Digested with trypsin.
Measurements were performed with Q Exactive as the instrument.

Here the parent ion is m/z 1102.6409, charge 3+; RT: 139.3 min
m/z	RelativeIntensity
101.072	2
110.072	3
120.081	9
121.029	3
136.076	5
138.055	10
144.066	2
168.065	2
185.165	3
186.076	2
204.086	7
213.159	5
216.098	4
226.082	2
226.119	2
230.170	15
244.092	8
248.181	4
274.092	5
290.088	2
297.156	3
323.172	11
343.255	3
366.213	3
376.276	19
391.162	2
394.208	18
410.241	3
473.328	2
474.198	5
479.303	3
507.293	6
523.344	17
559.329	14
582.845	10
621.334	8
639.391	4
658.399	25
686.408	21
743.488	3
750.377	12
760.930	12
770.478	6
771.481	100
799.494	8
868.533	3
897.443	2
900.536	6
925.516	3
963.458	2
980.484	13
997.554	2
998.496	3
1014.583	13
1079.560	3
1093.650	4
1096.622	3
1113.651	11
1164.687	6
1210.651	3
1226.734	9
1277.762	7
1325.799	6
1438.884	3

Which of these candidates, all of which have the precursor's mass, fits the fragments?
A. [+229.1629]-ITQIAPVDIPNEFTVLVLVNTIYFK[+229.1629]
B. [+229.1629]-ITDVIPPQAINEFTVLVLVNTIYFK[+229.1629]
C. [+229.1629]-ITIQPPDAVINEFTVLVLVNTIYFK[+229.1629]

B, [+229.1629]-ITDVIPPQAINEFTVLVLVNTIYFK[+229.1629]. b and y ions matched to peaks: 12 for A, 18 for B and 13 for C.

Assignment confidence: 0.99
Ions assigned: 101.072 (imm. Q); 120.081 (imm. F); 136.076 (imm. Y); 185.165 (internal VI-CO); 213.159 (internal VI); 216.098 (internal NT); 226.082 (internal NE-H2O); 226.119 (internal PQ); 230.170 (tag ion); 244.092 (internal NE); 297.156 (internal PQA); 323.172 (internal PPQ); 343.255 (b1); 376.276 (y1); 391.162 (internal NEF); 394.208 (internal PPQA); 410.241 (internal PQAI); 507.293 (internal PPQAI); 523.344 (y2); 559.329 (b3); 621.334 (internal PPQAIN); 658.399 (b4); 686.408 (y3); 743.488 (a5); 771.481 (b5); 799.494 (y4); 868.533 (b6); 900.536 (y5); 997.554 (y6-NH3); 1014.583 (y6); 1093.650 (b8); 1113.651 (y7); 1164.687 (b9); 1226.734 (y8); 1277.762 (b10); 1325.799 (y9); 1438.884 (y10)